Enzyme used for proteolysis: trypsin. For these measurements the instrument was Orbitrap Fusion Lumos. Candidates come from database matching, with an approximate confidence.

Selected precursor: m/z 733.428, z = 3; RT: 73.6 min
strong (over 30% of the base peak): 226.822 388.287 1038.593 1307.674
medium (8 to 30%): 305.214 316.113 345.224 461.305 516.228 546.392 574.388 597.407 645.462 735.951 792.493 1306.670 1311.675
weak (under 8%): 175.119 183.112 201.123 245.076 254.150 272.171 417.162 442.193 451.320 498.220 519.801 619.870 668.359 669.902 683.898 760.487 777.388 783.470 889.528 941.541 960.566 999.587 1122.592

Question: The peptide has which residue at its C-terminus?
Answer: Arginine, R.

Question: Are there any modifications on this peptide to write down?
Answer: Yes (a TMTpro tag on K8).

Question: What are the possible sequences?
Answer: VTAEDVLK[TMTpro]PGTADILVPR
Confidence: confident

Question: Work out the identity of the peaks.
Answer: 175.119: y1 | 183.112: b2-H2O | 201.123: b2 | 245.076: ED internal | 254.150: b3-H2O | 272.171: y2 | 305.214: tag ion | 316.113: AED internal | 417.162: TAED internal | 442.193: PGTAD internal | 498.220: b5-H2O | 516.228: b5 | 519.801: y10^2 | 546.392: LK[TMTpro] internal | 597.407: y5 | 645.462: VLK[TMTpro] internal | 735.951: y11^2 | 760.487: DVLK[TMTpro] internal | 783.470: y7 | 792.493: y12^2 | 941.541: y9 | 999.587: y16^2 | 1038.593: y10

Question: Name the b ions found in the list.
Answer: b2 and b5.

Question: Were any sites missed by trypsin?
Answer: No, none.

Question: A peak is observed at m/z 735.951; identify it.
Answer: You are looking at y11^2 at m/z 735.951, which corresponds to the last 11 residues (KPGTADILVPR), charge 2+.